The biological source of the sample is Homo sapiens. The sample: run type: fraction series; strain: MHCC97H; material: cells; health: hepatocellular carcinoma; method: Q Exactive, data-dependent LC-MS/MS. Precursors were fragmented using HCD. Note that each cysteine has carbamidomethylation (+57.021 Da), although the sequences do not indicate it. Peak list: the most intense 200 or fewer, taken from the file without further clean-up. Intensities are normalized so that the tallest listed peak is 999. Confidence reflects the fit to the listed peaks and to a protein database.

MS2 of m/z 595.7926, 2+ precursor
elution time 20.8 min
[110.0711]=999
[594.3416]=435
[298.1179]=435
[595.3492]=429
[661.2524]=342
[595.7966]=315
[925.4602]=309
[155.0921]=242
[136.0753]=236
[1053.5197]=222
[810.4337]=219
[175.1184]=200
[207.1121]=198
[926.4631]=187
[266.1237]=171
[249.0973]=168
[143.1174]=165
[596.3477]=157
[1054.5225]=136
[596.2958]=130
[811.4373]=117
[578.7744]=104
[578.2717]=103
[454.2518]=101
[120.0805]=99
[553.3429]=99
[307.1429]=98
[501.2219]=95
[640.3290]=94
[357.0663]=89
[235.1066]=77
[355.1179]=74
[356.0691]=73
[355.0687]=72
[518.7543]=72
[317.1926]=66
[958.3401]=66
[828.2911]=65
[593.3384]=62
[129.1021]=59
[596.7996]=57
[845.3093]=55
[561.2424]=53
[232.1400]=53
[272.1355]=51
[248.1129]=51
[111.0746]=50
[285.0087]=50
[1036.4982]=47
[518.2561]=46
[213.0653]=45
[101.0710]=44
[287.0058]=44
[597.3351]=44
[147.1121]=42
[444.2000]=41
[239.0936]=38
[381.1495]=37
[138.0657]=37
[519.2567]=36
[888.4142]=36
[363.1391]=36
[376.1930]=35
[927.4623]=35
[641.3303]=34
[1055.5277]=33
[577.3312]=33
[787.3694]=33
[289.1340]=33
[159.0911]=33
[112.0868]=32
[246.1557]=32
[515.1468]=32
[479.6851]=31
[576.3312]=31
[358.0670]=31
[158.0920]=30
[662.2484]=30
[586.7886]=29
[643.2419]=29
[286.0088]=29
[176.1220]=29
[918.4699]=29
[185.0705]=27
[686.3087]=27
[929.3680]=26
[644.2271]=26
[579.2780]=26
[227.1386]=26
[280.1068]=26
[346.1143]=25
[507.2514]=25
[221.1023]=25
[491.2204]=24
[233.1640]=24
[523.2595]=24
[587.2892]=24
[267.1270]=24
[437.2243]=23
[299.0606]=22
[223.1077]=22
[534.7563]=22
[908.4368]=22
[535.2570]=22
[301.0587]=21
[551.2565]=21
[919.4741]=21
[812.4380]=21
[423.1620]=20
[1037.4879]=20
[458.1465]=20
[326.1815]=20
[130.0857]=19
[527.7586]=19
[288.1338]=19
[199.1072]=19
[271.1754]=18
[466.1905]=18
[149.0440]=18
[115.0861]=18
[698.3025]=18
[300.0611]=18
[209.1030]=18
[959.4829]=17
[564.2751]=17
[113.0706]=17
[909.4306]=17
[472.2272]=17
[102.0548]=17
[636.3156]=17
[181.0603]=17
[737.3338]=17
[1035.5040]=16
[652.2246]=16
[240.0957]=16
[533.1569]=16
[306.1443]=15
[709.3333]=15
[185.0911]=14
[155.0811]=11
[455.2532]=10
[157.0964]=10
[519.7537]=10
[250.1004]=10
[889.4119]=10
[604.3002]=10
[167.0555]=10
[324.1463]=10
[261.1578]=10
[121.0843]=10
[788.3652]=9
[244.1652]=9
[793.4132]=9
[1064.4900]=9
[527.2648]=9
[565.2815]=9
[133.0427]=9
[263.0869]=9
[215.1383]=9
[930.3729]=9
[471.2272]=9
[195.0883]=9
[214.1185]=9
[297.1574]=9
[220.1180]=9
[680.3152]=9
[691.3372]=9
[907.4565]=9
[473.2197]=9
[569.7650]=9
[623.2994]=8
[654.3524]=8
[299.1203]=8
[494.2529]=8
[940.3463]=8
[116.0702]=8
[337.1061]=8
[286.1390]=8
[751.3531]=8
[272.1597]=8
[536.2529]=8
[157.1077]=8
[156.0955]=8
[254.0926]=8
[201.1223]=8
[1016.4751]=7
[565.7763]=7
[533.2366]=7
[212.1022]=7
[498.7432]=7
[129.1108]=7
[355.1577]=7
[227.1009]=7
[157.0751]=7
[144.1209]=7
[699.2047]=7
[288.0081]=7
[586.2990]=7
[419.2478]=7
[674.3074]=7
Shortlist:
1. HQDGLWHAAR (confidence 0.99)
Modified residues: none
Molecular formula: C52H75N19O14
Intensity explained: 42%
From protein: Zinc finger CCCH-type with G patch domain-containing protein (ZGPAT, Q8N5A5)
Protein positions: 228-237
Species: Homo sapiens
Neutral mass: 1189.571 Da
Explained peaks:
- Imm-H, 110.07
- p++, 595.80
- y8, 925.46
- y9, 1053.52
- y7, 810.43
- y1, 175.12
- y8 isotope, 926.46
- b2, 266.12
- b2-NH3, 249.10
- y9 isotope, 1054.52
- p++ isotope, 596.30
- y7 isotope, 811.44
- y4, 454.25
- y5, 640.33
- y9-NH3++, 518.75
- y3, 317.19
- p++ 2nd isotope, 596.80
- b2-H2O, 248.11
- Imm-H isotope, 111.07
- y9-NH3, 1036.50
- y9-H2O++, 518.26
- Imm-Q, 101.07
- b3, 381.15
- y9-NH3++ isotope, 519.26
- b3-H2O, 363.14
- y8 2nd isotope, 927.46
- y5 isotope, 641.33
- y9 2nd isotope, 1055.53
- Imm-W, 159.09
- Imm-R-NH3, 112.09
- y2, 246.16
- y1-NH3, 158.09
- p-H2O++, 586.79
- y1 isotope, 176.12
- a5, 523.26
- p-H2O++ isotope, 587.29
- b2 isotope, 267.13
- y4-NH3, 437.22
- y8-NH3, 908.44
- b5, 551.26
- y7 2nd isotope, 812.44
- internal HA, 209.10
- b6, 737.33
- y9-H2O, 1035.50
- y4 isotope, 455.25
- y9-NH3++ 2nd isotope, 519.75
- b2-NH3 isotope, 250.10
- internal WH, 324.15
- y7-NH3, 793.41
- y9++, 527.26
- y8-H2O, 907.46
- b8++, 473.22
- y5-NH3, 623.30
- internal GLWH, 494.25
- internal DGL, 286.14
- y1-H2O, 157.11
- b9, 1016.48